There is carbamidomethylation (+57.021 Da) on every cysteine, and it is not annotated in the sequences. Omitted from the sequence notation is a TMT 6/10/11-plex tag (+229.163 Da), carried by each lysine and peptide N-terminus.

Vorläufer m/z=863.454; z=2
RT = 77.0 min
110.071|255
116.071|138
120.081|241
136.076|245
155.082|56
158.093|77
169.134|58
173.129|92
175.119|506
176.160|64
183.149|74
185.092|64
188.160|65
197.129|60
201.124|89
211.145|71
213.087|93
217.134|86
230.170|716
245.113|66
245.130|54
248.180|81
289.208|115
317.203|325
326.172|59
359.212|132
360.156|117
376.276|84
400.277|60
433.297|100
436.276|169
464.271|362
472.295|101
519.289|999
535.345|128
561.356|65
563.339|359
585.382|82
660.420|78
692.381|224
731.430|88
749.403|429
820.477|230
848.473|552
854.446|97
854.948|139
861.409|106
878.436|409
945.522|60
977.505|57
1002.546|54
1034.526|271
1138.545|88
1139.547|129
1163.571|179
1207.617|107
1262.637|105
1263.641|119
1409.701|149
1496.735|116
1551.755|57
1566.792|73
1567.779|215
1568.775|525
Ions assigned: {"175.119": "y1", "519.289": "y5", "878.436": "y8", "977.505": "y9", "1034.526": "y10", "1163.571": "y11", "1262.637": "y12", "1409.701": "y13", "317.203": "b1", "464.271": "b2", "563.339": "b3", "692.381": "b4", "749.403": "b5", "848.473": "b6", "945.522": "b7", "1207.617": "b9", "158.093": "y1-NH3", "861.409": "y8-NH3", "289.208": "a1", "436.276": "a2", "535.345": "a3", "820.477": "a6", "854.446": "parent-H2O²⁺", "854.948": "parent-NH3²⁺", "169.134": "internal-VP-CO", "173.129": "internal-SI-CO", "197.129": "internal-VP", "201.124": "internal-SI", "217.134": "internal-PF-CO", "245.130": "internal-PF", "360.156": "internal-PFD", "120.081": "imm F", "230.170": "intact tag", "1263.641": "y12 13C"}
Possible peptides:
1) SFVEGVPFDGSSIR (confident, 99%)
Monoisotopic mass: 1724.8936 Da
Explained intensity: 70%
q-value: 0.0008
Order not fixed by the main ion series: F8-D9, G10-I13

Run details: Sample organism: Synechococcus elongatus PCC 7942 = FACHB-805. Recorded for this sample: strain: PCC 7942; time: dawn; extract: insoluble pellet fraction. The sample was digested using trypsin. The instrument was Orbitrap Fusion Lumos, and the fragmentation method was HCD.